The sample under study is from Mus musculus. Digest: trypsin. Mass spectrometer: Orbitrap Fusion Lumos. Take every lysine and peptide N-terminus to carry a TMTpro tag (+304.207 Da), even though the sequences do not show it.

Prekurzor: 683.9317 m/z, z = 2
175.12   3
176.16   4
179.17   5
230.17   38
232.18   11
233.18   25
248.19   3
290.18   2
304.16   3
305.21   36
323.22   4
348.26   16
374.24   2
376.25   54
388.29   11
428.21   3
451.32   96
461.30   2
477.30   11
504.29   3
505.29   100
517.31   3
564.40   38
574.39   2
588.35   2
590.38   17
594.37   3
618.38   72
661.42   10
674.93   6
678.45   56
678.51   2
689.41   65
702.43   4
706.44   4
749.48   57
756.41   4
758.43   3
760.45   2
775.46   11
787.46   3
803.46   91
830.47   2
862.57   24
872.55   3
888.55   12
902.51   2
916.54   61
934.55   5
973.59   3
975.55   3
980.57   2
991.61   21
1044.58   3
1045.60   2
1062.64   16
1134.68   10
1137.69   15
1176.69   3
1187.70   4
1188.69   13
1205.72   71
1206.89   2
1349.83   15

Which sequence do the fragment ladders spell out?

With m/z 683.9317 and charge 2+, the precursor has a neutral mass of 1365.849 Da.

y ions in order from the C-terminus, measured from water plus a proton (19.018):
y1 451.32: +432.30 = K(+304.21)
y2 564.40: +113.08 = L/I
y3 678.45: +114.05 = N
y4 749.48: +71.03 = A
y5 862.57: +113.09 = L/I
y6 991.61: +129.04 = E
The whole peptide (MH+) lies 375.25 above the last y ion, matching A with the terminal +304.21

b series (read from the N-terminus; start 1.007, a proton):
b1 376.25: +375.24 = A with the terminal +304.21
b2 505.29: +129.04 = E
b3 618.38: +113.09 = L/I
b4 689.41: +71.03 = A
b5 803.46: +114.05 = N
b6 916.54: +113.08 = L/I
Mass difference, last b ion to MH+ minus H2O: 432.31 = K(+304.21)

The peptide AEIANIK is the match, with a theoretical mass of 1365.848 Da. Caveat: nothing in these steps tells L from I.

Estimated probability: 0.99
Explained peaks:
505.29 b2
451.32 y1
803.46 b5
618.38 b3
689.41 b4
916.54 b6
749.48 y4
678.45 y3
376.25 b1
564.40 y2
305.21 cleaved tag
862.57 y5
991.61 y6
590.38 a3
348.26 a1
888.55 a6
775.46 a5
477.30 a2
661.42 y3-NH3
674.93 p-H2O++
973.59 y6-H2O
428.21 internal EIAN